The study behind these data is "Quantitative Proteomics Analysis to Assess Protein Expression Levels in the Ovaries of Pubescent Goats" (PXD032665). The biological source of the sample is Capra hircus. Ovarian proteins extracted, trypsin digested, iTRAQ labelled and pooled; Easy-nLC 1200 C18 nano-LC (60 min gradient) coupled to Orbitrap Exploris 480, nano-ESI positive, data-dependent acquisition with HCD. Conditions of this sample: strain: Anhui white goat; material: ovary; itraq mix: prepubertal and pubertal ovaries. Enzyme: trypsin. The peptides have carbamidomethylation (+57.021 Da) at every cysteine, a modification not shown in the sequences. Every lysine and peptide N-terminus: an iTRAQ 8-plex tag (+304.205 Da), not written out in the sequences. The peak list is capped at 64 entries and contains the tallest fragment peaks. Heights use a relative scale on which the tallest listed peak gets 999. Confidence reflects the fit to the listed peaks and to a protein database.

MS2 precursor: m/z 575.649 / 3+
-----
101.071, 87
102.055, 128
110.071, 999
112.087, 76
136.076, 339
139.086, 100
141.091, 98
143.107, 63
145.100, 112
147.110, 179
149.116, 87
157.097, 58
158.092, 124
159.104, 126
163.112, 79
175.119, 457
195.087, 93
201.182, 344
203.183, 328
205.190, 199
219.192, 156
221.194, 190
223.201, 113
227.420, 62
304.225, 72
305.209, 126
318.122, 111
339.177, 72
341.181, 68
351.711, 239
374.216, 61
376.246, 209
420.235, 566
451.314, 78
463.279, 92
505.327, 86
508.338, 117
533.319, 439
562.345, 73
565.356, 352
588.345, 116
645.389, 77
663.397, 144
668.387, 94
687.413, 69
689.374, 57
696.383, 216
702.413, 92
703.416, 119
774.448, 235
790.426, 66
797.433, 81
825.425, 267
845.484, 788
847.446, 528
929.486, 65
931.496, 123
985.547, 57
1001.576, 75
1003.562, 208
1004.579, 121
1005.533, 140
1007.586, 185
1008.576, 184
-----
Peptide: DLYEPTHGGK
Est. probability: 0.99
Explained intensity: 37%; Bonds covered: 8 of 9; Measured neutral mass: 1723.925 Da
Identified fragments: {"451.314": "y1 +K", "508.338": "y2 +G", "565.356": "y3 +G", "702.413": "y4 +H", "351.711": "y4^2", "420.235": "b1 +D", "533.319": "b2 +L", "696.383": "b3 +Y", "825.425": "b4 +E", "505.327": "a2", "668.387": "a3", "797.433": "a4", "102.055": "E immonium", "110.071": "H immonium", "136.076": "Y immonium", "305.209": "tag ion"}